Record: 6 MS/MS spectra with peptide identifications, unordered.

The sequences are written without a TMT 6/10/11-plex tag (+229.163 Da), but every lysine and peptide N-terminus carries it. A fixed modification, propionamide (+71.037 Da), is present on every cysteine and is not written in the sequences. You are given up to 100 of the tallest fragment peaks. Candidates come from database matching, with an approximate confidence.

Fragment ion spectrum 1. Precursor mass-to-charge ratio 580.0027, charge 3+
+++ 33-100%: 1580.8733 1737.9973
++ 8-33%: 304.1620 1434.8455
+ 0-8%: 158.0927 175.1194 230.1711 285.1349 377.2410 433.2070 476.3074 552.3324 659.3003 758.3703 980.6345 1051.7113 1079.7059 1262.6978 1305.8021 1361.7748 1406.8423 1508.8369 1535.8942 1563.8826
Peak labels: 175.12 [y1 +R], 304.16 [y2 +E], 433.21 [y3 +E], 659.30 [y5 +PE], 758.37 [y6 +V], 1262.70 [y8 +FK], 1361.77 [y9 +V], 377.24 [b1 +F], 476.31 [b2 +V], 980.63 [b4 +FK], 1079.71 [b5 +V], 1305.80 [b7 +PE], 1434.85 [b8 +E], 1563.88 [b9 +E], 158.09 [y1-NH3], 1051.71 [a5], 1406.84 [a8], 1535.89 [a9], 1738.00 [p], 230.17 [intact tag]
Call: FVFKVPEEER 0.99

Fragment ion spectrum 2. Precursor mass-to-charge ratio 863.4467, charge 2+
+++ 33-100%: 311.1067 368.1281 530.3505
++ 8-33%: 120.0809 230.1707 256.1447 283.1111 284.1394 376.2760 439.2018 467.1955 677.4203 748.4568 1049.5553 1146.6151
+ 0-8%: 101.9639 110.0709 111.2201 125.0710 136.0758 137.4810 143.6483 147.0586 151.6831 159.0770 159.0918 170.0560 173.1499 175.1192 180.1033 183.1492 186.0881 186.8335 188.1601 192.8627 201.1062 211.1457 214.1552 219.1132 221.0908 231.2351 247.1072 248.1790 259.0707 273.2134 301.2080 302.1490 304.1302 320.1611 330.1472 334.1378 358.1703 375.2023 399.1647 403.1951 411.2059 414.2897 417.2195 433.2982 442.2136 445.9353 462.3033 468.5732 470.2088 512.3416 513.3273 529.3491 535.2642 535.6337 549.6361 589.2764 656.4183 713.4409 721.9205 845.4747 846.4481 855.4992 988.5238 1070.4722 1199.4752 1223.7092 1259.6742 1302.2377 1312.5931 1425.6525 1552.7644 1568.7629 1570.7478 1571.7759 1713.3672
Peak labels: 175.12 [y1 +R], 1070.47 [y9], 1312.59 [y11 +LE], 301.21 [b1 +A], 414.29 [b2 +L], 656.42 [b4 +LE], 713.44 [b5 +G], 988.52 [b8 +MGS], 273.21 [a1], 120.08 [F immonium], 230.17 [intact tag]
Call: ALLEGMGSCLFER 0.90

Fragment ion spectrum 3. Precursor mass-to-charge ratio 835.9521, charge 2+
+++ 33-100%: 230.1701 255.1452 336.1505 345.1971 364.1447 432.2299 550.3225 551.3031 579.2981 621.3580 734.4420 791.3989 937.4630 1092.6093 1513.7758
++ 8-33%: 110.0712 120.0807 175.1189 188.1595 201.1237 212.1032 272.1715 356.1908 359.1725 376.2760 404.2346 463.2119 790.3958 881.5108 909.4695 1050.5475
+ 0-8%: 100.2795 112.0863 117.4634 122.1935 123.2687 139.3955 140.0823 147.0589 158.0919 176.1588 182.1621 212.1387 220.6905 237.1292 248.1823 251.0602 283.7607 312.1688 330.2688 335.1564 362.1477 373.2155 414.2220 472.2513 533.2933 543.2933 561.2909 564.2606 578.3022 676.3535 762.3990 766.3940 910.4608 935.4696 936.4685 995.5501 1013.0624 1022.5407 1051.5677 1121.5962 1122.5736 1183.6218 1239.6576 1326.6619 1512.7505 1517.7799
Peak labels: 376.28 [y1 +K], 550.32 [y2 +C], 621.36 [y3 +A], 734.44 [y4 +L], 881.51 [y5 +F], 995.55 [y6 +N], 1092.61 [y7 +P], 345.20 [b1 +D], 432.23 [b2 +S], 579.30 [b3 +F], 676.35 [b4 +P], 790.40 [b5 +N], 937.46 [b6 +F], 1050.55 [b7 +L], 533.29 [y2-NH3], 414.22 [b2-H2O], 561.29 [b3-H2O], 404.23 [a2], 551.30 [a3], 762.40 [a5], 909.47 [a6], 212.10 [internal-PN], 359.17 [internal-FPN], 543.29 [internal-PNFLA], 120.08 [F immonium], 230.17 [intact tag]
Call: DSFPNFLACK 0.99

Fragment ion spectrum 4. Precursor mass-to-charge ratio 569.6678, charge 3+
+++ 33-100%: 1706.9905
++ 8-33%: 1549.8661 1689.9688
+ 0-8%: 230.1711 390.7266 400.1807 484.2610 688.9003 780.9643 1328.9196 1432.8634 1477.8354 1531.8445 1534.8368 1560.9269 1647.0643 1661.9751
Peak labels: 688.90 [y7^2+], 1432.86 [b6], 1560.93 [b7 +Q], 780.96 [b7^2+], 1706.99 [p], 230.17 [intact tag]
Call: TKEKEEQQ 0.90

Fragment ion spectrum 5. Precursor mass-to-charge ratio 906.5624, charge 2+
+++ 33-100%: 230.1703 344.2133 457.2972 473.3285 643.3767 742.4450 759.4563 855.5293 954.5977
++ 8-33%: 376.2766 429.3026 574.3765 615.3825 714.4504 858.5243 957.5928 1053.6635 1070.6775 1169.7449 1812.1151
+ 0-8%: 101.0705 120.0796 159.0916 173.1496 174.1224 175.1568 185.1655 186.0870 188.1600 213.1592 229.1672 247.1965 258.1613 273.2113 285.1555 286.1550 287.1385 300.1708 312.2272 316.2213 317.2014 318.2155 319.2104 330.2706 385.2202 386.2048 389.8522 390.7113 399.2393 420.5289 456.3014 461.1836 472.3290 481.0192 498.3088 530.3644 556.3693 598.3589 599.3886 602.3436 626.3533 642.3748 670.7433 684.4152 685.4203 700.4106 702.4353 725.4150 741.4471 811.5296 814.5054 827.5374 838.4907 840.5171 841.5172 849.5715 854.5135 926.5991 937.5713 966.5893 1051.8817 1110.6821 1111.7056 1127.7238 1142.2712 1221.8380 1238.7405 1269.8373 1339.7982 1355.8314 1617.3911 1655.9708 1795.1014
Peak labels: 376.28 [y1 +K], 473.33 [y2 +P], 574.38 [y3 +T], 702.44 [y4 +Q], 759.46 [y5 +G], 858.52 [y6 +V], 957.59 [y7 +V], 1070.68 [y8 +L], 1169.74 [y9 +V], 1355.83 [y10 +W], 344.21 [b1 +N], 457.30 [b2 +L], 643.38 [b3 +W], 742.45 [b4 +V], 855.53 [b5 +L], 954.60 [b6 +V], 1053.66 [b7 +V], 1110.68 [b8 +G], 1238.74 [b9 +Q], 1339.80 [b10 +T], 456.30 [y2-NH3], 556.37 [y3-H2O], 741.45 [y5-H2O], 840.52 [y6-H2O], 626.35 [b3-NH3], 725.42 [b4-NH3], 937.57 [b6-NH3], 316.22 [a1], 429.30 [a2], 615.38 [a3], 714.45 [a4], 827.54 [a5], 926.60 [a6], 1812.12 [p], 185.17 [internal-VL-CO], 186.09 [internal-GQ], 213.16 [internal-VL], 258.16 [internal-WV-CO], 285.16 [internal-VGQ], 286.16 [internal-WV], 300.17 [internal-LW], 312.23 [internal-VLV], 386.20 [internal-VGQT], 399.24 [internal-LWV], 498.31 [internal-WVLV], 101.07 [Q immonium], 159.09 [W immonium], 230.17 [intact tag], 841.52 [y6-H2O iso1]
Call: NLWVLVVGQTPK 0.99

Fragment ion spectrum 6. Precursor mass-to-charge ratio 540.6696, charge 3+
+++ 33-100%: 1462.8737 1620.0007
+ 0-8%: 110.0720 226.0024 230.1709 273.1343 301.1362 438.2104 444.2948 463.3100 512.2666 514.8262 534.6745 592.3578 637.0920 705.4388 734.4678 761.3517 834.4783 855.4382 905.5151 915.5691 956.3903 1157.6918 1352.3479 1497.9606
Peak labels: 463.31 [y2 +SK], 592.36 [y3 +E], 705.44 [y4 +I], 834.48 [y5 +E], 905.52 [y6 +A], 915.57 [b4], 514.83 [b5^2+ +I], 1157.69 [b6 +E], 534.67 [p-H2O^3+], 1620.00 [p], 230.17 [intact tag]
Call: KQAEIESK 0.90

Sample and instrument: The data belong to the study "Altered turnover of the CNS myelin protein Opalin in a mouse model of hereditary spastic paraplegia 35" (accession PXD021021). The sample is from Mus musculus. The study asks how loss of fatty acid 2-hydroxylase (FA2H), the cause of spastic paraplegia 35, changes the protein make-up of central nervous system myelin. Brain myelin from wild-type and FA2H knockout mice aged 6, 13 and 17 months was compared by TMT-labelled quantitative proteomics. Protease used: trypsin. MS/MS acquired on LTQ Orbitrap Velos. Peaks come from MaxQuant's processed lists, in which most multiply charged fragments are given as 1+.